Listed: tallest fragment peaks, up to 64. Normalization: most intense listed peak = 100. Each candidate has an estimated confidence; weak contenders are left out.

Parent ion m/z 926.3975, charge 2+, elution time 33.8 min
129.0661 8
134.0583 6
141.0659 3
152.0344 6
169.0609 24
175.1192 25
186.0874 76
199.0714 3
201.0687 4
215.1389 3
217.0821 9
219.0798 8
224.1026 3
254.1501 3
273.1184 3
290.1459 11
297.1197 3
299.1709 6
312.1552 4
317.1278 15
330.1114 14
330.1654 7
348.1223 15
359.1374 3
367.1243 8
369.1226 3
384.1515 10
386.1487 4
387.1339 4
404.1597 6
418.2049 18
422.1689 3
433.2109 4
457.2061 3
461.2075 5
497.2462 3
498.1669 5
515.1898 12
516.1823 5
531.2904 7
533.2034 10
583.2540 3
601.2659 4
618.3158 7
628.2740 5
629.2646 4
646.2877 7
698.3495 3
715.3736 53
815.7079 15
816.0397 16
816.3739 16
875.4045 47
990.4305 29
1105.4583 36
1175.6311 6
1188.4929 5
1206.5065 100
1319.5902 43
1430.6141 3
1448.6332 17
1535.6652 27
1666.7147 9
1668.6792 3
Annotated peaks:
1206.5065: y10
186.0874: b2
715.3736: y6
875.4045: y7
1319.5902: y11
1105.4583: y9
990.4305: y8
1535.6652: y13
175.1192: y1
169.0609: b2-NH3
418.2049: y3
1448.6332: y12
317.1278: b3
348.1223: int(MSE)
330.1114: int(MSE-H2O)
515.1898: b5-H2O
290.1459: y2
533.2034: b5
1666.7147: y14
217.0821: int(SE)
219.0798: int(MS)
531.2904: y4
618.3158: y5
646.2877: b6
330.1654: int(SEI)
404.1597: b4
461.2075: int(MSEI)
628.2740: b6-H2O
1188.4929: y10-H2O
312.1552: int(SEI-H2O)
387.1339: b4-NH3
201.0687: int(MS-H2O)
386.1487: b4-H2O
629.2646: b6-NH3
215.1389: int(IT)
199.0714: int(SE-H2O)
273.1184: y2-NH3
698.3495: y6-NH3
1430.6141: y12-H2O
Peptide candidates:
1. GQMSEITDDC[+57.0215]PSLQDR [99%]
Mods: carbamidomethylation on C10 | Molecular formula: C72H118N22O31S2 | Precursor error: +1.6 ppm | Matched intensity: 82% | Bonds covered: 14 of 15 | Neutral mass: 1850.780 Da

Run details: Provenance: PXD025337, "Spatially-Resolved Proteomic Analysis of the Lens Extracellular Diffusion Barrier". The biological material was derived from Bos taurus. Sample conditions: material: lens cortex (laser capture microdissected). Protease: trypsin. Mass spectrometer: Q Exactive Plus. Fragmentation method: HCD.